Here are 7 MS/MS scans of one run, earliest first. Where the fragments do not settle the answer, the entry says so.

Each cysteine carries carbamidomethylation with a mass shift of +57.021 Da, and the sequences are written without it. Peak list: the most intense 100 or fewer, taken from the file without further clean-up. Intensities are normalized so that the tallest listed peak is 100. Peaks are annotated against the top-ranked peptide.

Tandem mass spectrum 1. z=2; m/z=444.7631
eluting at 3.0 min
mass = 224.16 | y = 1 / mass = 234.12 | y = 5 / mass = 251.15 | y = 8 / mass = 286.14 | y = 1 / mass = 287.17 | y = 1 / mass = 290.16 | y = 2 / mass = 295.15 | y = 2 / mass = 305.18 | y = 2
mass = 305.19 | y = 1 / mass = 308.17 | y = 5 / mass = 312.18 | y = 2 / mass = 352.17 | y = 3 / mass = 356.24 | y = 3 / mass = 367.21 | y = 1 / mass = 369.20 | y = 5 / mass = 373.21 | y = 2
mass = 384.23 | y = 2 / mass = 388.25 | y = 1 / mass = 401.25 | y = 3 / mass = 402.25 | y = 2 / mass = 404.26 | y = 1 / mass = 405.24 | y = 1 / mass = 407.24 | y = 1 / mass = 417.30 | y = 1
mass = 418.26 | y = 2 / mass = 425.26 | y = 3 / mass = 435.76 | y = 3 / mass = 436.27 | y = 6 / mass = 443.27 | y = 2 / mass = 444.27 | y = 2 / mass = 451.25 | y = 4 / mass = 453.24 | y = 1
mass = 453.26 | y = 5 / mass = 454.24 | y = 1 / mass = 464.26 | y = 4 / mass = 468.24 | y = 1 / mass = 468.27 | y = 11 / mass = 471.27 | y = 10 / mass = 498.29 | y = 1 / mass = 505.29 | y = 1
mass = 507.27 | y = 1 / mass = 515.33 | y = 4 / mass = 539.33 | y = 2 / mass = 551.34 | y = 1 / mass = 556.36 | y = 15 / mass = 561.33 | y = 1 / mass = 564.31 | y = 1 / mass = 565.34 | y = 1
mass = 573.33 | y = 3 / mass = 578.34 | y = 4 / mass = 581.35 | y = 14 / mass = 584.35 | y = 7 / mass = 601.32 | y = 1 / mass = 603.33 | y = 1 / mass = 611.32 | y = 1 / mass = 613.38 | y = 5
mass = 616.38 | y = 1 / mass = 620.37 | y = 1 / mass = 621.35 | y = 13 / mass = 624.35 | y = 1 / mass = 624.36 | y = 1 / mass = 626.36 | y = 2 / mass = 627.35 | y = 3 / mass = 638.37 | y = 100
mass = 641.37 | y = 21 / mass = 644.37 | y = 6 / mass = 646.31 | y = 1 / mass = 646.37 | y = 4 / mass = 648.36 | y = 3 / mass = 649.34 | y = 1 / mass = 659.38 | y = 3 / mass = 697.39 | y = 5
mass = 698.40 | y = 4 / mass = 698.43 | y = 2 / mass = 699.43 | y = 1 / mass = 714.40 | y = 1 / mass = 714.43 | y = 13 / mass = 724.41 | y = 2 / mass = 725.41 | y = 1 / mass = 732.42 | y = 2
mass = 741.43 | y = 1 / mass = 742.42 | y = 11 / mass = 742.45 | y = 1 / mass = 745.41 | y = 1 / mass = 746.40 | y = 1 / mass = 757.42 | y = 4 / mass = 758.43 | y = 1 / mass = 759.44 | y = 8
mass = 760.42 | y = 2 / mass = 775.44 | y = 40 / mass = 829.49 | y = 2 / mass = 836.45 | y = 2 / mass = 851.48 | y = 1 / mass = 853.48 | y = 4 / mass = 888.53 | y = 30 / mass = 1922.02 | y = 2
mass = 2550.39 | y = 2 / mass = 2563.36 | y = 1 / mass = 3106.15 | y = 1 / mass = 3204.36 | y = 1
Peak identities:
y2: 312.18
y3: 369.20
y4: 468.27
y5: 581.35
y6: 638.37
y7: 775.44
b2: 251.15
b3: 308.17
b7: 714.40
y2-NH3: 295.15
y3-NH3: 352.17
y4-NH3: 451.25
y6-NH3: 621.35
b3-H2O: 290.16
precursor-H2O²⁺: 435.76
internal-HGLV: 407.24
Candidate sequences: {"IHGLVGHR": "99%"}
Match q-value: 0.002

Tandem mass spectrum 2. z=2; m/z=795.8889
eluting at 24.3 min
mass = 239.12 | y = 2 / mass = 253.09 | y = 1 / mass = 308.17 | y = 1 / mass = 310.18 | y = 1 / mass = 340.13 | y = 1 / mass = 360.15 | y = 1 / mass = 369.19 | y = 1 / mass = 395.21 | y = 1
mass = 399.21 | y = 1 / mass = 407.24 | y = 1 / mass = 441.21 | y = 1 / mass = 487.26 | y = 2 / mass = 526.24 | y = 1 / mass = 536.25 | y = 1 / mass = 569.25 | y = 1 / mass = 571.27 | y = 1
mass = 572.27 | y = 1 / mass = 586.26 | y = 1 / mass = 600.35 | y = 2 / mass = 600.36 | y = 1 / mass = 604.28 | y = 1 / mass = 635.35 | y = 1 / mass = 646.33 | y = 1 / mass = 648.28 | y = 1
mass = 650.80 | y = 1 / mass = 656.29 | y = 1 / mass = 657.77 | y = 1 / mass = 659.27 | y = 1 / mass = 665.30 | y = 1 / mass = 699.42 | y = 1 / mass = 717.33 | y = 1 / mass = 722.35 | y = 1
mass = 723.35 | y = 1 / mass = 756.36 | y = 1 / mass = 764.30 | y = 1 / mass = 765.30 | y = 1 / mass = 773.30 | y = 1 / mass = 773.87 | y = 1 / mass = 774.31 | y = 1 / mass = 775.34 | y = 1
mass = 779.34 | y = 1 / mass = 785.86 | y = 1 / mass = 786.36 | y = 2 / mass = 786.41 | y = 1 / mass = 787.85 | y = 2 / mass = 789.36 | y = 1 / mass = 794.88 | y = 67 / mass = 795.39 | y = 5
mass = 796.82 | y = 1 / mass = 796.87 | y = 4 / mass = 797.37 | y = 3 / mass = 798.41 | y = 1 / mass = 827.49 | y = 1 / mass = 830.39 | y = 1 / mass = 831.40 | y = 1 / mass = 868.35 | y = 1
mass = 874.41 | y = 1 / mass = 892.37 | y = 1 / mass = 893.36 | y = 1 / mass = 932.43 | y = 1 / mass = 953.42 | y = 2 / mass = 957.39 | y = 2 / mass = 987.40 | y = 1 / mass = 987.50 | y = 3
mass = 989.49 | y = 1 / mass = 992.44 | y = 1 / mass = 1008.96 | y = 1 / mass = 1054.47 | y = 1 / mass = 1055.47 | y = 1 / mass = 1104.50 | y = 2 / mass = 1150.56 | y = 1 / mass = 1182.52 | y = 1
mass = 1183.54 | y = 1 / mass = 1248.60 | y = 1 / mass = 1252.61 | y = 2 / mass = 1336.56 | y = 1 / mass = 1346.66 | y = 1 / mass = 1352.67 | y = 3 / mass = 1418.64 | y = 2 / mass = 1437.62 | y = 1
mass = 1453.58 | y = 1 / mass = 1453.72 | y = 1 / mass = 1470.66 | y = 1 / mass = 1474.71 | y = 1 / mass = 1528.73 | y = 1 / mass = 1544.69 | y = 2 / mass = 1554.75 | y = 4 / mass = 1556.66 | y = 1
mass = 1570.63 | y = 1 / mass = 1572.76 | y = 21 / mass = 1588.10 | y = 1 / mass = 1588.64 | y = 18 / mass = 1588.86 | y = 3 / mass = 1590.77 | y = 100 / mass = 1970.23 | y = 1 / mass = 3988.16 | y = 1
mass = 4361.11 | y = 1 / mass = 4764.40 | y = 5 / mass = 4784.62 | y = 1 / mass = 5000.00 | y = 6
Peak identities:
y4: 487.26
y5: 600.35
y6: 699.42
y7: 827.49
y8: 987.50
y9: 1150.56
y11: 1352.67
y12: 1453.72
b2: 239.12
b4: 441.21
b5: 604.28
b6: 764.30
b7: 892.37
b9: 1104.50
y3-NH3: 369.19
b5-H2O: 586.26
precursor: 1590.77
Candidate sequences: {"HTTTYCQVLTPNR": "90%"}
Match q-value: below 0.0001

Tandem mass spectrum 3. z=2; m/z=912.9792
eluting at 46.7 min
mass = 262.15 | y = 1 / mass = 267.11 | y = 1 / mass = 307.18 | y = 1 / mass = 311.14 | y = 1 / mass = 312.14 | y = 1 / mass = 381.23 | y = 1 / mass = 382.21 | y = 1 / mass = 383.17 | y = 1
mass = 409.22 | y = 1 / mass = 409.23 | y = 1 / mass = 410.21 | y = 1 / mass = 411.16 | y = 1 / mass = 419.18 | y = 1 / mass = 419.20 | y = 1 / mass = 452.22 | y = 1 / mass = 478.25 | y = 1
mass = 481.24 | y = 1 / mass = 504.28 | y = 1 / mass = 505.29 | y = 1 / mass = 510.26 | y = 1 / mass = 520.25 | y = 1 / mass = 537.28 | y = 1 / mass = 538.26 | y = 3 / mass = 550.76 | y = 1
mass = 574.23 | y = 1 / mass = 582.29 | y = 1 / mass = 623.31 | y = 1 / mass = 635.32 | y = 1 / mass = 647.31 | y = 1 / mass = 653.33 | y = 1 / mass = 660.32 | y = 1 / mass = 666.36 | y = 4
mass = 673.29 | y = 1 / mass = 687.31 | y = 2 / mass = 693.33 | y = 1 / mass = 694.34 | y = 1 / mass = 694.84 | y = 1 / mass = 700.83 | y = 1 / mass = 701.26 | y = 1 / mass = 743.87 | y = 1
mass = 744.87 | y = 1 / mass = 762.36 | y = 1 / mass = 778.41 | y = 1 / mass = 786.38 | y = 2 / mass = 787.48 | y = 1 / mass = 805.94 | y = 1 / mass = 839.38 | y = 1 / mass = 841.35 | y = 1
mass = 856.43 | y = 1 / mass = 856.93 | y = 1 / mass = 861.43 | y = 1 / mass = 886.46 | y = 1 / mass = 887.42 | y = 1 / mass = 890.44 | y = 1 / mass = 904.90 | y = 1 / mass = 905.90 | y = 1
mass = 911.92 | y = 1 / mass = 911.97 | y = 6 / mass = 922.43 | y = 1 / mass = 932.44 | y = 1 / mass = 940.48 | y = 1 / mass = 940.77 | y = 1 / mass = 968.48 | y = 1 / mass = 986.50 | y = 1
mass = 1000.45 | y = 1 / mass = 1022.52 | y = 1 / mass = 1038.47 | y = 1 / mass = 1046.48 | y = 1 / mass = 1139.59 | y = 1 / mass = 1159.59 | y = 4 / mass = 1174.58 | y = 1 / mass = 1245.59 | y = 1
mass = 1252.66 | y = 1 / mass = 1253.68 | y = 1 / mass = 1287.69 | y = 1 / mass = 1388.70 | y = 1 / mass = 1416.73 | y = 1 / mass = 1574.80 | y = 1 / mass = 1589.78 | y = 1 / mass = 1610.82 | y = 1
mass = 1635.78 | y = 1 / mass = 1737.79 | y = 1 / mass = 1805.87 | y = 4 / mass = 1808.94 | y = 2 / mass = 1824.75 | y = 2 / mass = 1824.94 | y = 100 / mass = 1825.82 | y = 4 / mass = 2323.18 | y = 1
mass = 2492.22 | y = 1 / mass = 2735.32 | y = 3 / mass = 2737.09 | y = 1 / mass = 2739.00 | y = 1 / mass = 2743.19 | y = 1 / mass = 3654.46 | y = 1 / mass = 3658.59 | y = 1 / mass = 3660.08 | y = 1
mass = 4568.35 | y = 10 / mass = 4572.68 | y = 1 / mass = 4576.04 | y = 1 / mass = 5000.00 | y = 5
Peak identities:
y2: 262.15
y6: 787.48
y9: 1159.59
y10: 1287.69
y11: 1416.73
y13: 1610.82
y14²⁺: 856.43
b4: 409.22
b5: 538.26
b6: 666.36
b7²⁺: 382.21
b9: 1038.47
b5-H2O: 520.25
b11-H2O²⁺: 660.32
a4: 381.23
a5: 510.26
precursor: 1824.94
y14²⁺ isotope: 856.93
Candidate sequences: {"LTGHEKPCDLWIISR": "60%"}

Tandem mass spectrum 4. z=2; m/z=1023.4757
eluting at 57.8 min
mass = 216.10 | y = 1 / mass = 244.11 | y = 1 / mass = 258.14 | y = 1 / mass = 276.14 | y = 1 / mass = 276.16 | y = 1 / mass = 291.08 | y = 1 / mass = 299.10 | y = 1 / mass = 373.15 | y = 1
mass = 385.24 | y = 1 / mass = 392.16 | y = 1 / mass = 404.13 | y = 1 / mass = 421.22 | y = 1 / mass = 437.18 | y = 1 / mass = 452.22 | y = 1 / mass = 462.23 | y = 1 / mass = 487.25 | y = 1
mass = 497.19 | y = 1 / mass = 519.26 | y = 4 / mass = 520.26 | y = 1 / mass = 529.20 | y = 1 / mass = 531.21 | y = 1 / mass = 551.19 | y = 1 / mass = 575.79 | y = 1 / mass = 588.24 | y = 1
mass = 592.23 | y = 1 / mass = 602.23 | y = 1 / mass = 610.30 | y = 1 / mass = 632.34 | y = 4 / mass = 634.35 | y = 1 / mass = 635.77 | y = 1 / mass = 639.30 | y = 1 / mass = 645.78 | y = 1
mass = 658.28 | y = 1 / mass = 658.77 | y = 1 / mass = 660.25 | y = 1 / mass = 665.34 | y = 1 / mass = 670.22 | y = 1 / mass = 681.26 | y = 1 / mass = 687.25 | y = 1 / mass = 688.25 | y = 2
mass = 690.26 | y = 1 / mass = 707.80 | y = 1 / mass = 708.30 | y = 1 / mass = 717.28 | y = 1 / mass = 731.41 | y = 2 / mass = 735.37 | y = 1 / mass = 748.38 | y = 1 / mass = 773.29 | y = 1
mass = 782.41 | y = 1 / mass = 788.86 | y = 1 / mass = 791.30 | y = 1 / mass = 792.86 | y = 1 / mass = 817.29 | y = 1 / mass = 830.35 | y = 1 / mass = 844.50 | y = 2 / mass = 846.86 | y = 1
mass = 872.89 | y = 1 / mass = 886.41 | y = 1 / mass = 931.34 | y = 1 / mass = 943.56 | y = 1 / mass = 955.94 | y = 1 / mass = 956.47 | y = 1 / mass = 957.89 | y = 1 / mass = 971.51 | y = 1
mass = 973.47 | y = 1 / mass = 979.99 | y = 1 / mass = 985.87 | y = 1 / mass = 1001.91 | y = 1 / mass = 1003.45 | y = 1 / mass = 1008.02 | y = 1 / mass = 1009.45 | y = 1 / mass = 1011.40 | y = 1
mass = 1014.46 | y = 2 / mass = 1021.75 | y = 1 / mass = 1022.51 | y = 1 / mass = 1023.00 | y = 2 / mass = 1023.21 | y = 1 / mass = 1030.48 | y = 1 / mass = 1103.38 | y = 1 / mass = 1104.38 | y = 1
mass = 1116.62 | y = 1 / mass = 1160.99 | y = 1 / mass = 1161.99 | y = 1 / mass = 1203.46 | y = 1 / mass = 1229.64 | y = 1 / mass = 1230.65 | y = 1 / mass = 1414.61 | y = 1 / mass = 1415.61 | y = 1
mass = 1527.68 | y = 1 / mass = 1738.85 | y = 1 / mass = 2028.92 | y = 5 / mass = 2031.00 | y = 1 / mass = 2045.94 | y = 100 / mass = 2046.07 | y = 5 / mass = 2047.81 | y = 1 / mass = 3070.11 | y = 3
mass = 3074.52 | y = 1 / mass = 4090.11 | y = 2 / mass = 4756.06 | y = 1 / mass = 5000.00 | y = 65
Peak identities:
y3: 462.23
y4: 519.26
y5: 632.34
y6: 731.41
y7: 844.50
y8: 943.56
y11: 1229.64
y13²⁺: 748.38
y15: 1738.85
b4: 551.19
b5: 688.25
b6: 817.29
b7: 931.34
b9: 1103.38
b11²⁺: 658.28
b12: 1414.61
b12²⁺: 707.80
b13: 1527.68
b14²⁺: 792.86
y2-H2O: 258.14
a5: 660.25
precursor-H2O²⁺: 1014.46
precursor: 2045.94
y4 isotope: 520.26
b12²⁺ isotope: 708.30
b9 isotope: 1104.38
y11 isotope: 1230.65
Candidate sequences: {"FCQDHENGDVLVIGWEK": "90%"}
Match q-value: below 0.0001

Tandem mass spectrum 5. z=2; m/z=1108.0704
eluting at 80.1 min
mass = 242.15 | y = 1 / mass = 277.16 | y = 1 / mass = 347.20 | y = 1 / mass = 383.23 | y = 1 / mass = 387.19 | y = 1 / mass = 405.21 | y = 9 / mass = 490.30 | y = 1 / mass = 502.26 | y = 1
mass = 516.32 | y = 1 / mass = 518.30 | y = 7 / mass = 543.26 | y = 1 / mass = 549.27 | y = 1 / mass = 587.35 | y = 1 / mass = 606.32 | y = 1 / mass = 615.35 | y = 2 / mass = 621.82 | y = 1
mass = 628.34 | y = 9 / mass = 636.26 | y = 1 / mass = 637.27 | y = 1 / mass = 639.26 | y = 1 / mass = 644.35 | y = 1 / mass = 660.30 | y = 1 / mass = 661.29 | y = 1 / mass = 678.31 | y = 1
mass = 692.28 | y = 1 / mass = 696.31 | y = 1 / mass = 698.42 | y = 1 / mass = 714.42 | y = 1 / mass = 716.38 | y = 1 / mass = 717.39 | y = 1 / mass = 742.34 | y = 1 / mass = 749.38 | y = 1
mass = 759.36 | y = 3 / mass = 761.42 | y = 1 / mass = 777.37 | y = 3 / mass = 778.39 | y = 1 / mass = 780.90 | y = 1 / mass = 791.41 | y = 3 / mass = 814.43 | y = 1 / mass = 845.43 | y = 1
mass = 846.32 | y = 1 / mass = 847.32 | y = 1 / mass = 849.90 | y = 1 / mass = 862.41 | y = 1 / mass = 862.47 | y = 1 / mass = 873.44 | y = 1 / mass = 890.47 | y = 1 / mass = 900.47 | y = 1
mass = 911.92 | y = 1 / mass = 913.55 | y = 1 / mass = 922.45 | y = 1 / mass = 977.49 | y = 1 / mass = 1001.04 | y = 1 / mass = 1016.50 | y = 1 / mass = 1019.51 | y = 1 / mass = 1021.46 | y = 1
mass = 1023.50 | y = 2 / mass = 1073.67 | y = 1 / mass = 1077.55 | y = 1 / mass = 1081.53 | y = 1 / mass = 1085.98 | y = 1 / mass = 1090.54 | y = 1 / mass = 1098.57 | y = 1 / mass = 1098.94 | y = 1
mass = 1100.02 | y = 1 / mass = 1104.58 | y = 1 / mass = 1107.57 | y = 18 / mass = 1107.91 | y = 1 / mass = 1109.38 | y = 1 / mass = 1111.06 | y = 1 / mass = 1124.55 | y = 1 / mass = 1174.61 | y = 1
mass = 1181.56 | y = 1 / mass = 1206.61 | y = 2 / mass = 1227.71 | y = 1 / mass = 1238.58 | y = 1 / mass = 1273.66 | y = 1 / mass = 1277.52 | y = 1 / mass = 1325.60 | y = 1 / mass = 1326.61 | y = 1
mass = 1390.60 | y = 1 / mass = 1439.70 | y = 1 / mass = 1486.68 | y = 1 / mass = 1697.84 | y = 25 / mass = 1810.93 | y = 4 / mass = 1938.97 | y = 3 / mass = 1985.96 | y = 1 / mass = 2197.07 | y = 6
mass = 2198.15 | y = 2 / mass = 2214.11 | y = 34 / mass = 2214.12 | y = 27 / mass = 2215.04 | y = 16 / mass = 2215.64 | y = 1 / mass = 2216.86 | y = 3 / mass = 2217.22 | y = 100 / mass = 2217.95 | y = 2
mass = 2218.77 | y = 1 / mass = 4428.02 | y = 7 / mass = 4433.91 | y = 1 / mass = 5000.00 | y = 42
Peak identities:
y10: 1174.61
y11: 1273.66
y15: 1697.84
y16: 1810.93
y17: 1938.97
b2: 277.16
b3: 405.21
b4: 518.30
b5: 615.35
a4: 490.30
Candidate sequences: {"YIQLPPDDVDTQLLQEATR": "90%"}
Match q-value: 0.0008

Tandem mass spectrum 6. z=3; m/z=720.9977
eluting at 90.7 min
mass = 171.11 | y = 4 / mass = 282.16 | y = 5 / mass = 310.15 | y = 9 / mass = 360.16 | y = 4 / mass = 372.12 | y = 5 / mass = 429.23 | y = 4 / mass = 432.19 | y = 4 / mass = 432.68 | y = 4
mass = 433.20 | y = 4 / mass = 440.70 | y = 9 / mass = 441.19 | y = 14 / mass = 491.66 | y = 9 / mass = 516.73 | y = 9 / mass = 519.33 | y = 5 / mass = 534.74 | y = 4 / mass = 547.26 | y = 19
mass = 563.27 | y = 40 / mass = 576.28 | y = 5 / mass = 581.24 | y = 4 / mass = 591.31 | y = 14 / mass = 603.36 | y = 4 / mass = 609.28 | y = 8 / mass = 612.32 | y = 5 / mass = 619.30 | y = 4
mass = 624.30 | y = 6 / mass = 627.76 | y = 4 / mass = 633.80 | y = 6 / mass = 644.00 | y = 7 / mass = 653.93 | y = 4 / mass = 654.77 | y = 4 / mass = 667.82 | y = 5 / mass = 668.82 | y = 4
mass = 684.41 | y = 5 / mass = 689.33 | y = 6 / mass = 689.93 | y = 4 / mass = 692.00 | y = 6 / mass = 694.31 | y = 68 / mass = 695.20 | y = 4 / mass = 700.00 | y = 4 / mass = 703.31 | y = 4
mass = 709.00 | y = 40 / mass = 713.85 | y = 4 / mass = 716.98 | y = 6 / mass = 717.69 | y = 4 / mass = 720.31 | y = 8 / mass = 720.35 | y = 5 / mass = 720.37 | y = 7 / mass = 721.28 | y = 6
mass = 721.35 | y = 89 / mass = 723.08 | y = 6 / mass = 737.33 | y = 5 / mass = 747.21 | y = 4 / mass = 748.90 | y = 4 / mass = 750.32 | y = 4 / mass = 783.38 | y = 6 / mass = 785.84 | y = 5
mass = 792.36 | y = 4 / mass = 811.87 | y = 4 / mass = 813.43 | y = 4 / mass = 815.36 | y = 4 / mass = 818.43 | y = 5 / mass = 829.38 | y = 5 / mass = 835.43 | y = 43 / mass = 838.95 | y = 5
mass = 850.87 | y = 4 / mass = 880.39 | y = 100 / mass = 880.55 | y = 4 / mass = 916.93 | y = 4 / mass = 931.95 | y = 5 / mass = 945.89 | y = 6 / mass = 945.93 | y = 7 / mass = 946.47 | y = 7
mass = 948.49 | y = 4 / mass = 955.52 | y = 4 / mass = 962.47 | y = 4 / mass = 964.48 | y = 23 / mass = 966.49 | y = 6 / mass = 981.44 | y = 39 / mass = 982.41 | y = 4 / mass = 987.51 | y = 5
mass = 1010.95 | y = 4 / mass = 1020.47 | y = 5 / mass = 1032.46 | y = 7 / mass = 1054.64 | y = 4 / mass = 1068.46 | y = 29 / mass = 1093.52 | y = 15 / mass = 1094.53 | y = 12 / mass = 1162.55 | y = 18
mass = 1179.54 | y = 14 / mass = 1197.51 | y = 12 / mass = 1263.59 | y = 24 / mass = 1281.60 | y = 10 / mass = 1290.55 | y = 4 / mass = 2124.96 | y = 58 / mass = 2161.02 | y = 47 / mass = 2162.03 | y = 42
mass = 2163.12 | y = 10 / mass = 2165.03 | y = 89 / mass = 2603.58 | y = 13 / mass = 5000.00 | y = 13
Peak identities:
y5: 563.27
y6: 694.31
y7: 880.39
y7²⁺: 440.70
y8: 981.44
y9: 1068.46
y9²⁺: 534.74
y10: 1197.51
b7: 835.43
b8: 964.48
b9: 1093.52
b9²⁺: 547.26
b11: 1281.60
y7-NH3²⁺: 432.19
y11-H2O²⁺: 654.77
b7-NH3: 818.43
b8-H2O: 946.47
b10-H2O: 1162.55
b11-H2O: 1263.59
b9 isotope: 1094.53
Candidate sequences: {"KAFVEM[Oxidation]LEESTWMDDVSK": "90%"}
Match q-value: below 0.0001

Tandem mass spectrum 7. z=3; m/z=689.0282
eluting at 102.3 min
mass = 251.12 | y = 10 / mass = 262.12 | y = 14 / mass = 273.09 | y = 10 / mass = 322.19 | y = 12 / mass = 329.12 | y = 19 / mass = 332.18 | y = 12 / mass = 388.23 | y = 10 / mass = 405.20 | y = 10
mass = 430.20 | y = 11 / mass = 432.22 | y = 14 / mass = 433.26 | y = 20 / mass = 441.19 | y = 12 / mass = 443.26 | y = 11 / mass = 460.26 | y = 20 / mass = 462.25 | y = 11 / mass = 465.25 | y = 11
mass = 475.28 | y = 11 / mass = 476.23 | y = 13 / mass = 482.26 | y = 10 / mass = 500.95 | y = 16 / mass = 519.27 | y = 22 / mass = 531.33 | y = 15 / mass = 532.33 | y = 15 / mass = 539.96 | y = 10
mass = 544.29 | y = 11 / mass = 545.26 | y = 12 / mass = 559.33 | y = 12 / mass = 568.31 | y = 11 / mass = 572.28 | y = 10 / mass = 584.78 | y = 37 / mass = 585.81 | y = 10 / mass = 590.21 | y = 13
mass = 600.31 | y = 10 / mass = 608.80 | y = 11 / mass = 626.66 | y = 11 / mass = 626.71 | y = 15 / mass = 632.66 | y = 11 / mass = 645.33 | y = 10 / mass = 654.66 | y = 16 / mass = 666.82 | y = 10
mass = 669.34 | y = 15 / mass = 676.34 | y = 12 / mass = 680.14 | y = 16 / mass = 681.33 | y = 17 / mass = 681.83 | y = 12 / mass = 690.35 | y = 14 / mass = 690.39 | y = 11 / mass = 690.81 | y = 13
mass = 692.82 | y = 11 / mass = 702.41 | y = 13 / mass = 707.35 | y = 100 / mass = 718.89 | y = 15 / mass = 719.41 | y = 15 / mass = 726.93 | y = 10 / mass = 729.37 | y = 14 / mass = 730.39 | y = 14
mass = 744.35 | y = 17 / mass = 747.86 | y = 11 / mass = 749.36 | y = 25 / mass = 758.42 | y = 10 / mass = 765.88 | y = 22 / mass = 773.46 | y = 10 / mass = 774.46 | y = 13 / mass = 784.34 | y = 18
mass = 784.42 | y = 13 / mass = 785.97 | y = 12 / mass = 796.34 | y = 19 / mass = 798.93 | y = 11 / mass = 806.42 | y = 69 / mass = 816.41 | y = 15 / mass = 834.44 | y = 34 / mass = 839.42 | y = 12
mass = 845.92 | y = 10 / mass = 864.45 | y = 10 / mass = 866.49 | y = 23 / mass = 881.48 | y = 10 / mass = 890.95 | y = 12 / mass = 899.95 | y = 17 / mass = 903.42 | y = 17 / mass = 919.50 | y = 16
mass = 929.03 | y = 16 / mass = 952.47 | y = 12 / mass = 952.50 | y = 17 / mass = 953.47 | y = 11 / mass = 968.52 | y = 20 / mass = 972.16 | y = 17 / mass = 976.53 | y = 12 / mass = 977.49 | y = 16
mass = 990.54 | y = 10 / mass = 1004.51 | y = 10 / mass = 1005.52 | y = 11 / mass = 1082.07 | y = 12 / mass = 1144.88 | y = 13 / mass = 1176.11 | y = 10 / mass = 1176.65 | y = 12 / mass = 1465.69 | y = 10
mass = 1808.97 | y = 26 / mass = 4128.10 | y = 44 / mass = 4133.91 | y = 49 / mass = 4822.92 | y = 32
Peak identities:
y4: 519.27
y6: 707.35
y7: 806.42
y8: 919.50
y9: 990.54
y20²⁺: 1004.51
b5: 460.26
b6: 559.33
a6: 531.33
Candidate sequences: {"GFVVGVSGGIDSALVSTLCAR": "90%"}
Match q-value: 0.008

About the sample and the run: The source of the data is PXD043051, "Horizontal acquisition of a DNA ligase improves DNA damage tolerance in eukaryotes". Sample organism: Adineta vaga. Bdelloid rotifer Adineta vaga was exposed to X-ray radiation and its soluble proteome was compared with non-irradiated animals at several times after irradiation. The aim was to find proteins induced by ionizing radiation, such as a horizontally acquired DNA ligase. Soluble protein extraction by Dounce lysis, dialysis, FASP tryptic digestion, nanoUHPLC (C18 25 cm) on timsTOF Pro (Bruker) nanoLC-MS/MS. Sample details: material: whole animal soluble protein extract. The protein sample was treated with trypsin for digestion. The mass spectrometer used for acquisition was timsTOF Pro.